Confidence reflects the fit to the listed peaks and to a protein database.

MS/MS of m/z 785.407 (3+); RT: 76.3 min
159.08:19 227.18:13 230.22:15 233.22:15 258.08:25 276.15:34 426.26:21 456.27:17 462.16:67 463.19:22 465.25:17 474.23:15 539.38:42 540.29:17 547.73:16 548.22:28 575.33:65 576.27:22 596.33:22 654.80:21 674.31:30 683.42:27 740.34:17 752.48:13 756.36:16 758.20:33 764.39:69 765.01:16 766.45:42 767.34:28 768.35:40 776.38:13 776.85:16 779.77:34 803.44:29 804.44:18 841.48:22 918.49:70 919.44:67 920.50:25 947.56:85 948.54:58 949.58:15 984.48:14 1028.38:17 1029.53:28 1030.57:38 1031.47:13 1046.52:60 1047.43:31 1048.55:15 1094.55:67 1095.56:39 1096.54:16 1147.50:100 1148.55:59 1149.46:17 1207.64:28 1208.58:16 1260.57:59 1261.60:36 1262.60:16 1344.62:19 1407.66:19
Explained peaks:
y2: 276.15
y3: 462.16
y4: 575.33
y5: 674.31
y6: 803.44
y7: 918.49
y8: 1046.52
y9: 1147.50
y10: 1260.57
y11: 1407.66
y19^3: 752.48
b4: 426.26
b5: 539.38
b6: 596.33
b7: 683.42
b9: 947.56
b9^2: 474.23
b10: 1094.55
b10^2: 548.22
b11: 1207.64
b12^2: 654.80
b14^2: 776.38
y2-18: 258.08
y8-17: 1029.53
b8-18: 766.45
prec-18^3: 779.77
W immonium: 159.08
y3 13C: 463.19
b5 13C: 540.29
y4 13C: 576.27
y6 13C: 804.44
b9 13C: 948.54
y8 13C: 1047.43
b10 13C: 1095.56
y9 13C: 1148.55
b11 13C: 1208.58
y10 13C: 1261.60
Putative peptide: VRAVIGSTYM[Oxidation]LTQDEVLWEK (prob. 99%)
Chemical formula: C105H168N26O33S
Bond coverage: 15 of 19
Taxon: Homo sapiens
Precursor neutral mass: 2353.199 Da
Residues whose order the peaks leave open: R2-V4, T8-Y9, E19-K20

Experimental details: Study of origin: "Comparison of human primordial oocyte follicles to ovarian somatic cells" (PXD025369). Origin (species): Homo sapiens. Conditions of this sample: clinical group: ovarian surgery patients. Digestion enzyme: trypsin. These are HCD spectra acquired on Orbitrap Eclipse. Fragment tolerance: 0.5 m/z.